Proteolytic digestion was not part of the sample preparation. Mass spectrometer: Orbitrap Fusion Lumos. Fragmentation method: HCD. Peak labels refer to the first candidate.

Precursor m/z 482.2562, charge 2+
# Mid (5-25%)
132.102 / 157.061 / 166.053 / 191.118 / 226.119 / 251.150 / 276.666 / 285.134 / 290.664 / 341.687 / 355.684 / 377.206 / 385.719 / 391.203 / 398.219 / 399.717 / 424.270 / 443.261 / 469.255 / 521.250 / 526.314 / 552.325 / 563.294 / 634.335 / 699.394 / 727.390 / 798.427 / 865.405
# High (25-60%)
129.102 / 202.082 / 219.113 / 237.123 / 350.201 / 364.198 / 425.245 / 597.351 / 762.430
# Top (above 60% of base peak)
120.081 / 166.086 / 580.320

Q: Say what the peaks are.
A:
y1 +F 166.09
y2 +A 237.12
y4 +HF 521.25
y5 +L 634.34
y6 +K 762.43
b2 +SN 202.08
b4 +KL 443.26
b5 +H 580.32
b5^2 290.66
b6 +F 727.39
b6^2 364.20
b7 +A 798.43
b7^2 399.72
y2-H2O 219.11
b5-NH3 563.29
b6-NH3^2 355.68
b7-NH3^2 391.20
a5 552.33
a6 699.39
int(LH) 251.15
int(HF) 285.13
int(LHF) 398.22
int(LHFA) 469.26
int(KLHF) 526.31
immonium F 120.08

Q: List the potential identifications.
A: SNKLHFAF
Conf.: 0.99
Other candidates: none in contention

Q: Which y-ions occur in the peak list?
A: y1, y2, y4, y5 and y6.

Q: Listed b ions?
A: b2, b4, b5, b6 and b7.

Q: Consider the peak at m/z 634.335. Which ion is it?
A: The peak at m/z 634.335 is assigned to y5, which represents the last 5 residues (LHFAF), charge 1+.